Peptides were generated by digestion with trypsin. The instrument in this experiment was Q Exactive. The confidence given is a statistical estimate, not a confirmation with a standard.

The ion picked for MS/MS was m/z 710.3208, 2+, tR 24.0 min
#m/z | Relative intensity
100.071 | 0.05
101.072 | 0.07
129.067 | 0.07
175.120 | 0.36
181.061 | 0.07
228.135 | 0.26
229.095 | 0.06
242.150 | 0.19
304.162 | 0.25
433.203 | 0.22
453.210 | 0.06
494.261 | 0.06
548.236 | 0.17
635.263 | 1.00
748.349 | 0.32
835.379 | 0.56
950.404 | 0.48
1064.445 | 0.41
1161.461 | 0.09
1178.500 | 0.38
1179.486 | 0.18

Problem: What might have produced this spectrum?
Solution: GALNNDSISDEER
Match confidence: firm, 99%

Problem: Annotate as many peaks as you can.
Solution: 101.07 a2; 129.07 b2; 175.12 y1; 228.14 LN internal; 229.10 NN internal; 242.15 b3; 304.16 y2; 433.20 y3; 453.21 b5-17; 548.24 y4; 635.26 y5; 748.35 y6; 835.38 y7; 950.40 y8; 1064.45 y9; 1161.46 y10-17; 1178.50 y10

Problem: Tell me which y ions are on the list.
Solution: y1, y2, y3, y4, y5, y6, y7, y8, y9 and y10.